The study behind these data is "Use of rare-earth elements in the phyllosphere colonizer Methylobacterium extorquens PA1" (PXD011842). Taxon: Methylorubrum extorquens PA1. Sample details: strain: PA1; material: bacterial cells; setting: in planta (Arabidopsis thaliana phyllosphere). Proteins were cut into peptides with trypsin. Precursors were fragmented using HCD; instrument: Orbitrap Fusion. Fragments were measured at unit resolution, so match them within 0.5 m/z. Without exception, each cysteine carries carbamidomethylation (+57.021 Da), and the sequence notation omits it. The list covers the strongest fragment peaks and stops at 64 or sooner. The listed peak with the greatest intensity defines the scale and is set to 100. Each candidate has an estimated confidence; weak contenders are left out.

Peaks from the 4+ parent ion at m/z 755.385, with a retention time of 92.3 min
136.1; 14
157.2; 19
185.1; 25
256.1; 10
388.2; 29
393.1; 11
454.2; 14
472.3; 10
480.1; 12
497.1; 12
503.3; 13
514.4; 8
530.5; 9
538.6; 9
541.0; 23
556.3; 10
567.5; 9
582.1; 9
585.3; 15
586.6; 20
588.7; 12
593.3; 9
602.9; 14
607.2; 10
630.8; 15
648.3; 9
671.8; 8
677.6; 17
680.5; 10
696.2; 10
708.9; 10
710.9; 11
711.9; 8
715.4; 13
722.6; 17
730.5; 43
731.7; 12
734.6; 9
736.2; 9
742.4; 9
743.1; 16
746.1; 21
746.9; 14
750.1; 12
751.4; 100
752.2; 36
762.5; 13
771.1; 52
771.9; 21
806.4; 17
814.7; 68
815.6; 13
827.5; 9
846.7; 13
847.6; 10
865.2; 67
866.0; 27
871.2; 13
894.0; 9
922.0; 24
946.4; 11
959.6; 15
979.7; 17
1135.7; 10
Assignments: 814.7 y15++; 865.2 y16++; 771.1 y14++; 388.2 y3+; 185.1 b2+; 157.2 a2+; 585.3 b6+; 959.6 y8+; 454.2 b5-H2O+; 136.1 immonium Y; 503.3 y4+; 715.4 y6+; 256.1 b3+; 680.5 b7-H2O+; 472.3 b5+; 742.4 y13++
Rank 1: ALADTIISGGYDITSGGTDNHLMLVDLQK 90%
PTMs: none | Formula: C130H212N34O46S | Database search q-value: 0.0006 | Observed mass: 3017.511 Da | Order not fixed by the main ion series: A1-L2, D4-T5, I7-I13, G17-H21, L22-M23, L24-V25, L27-K29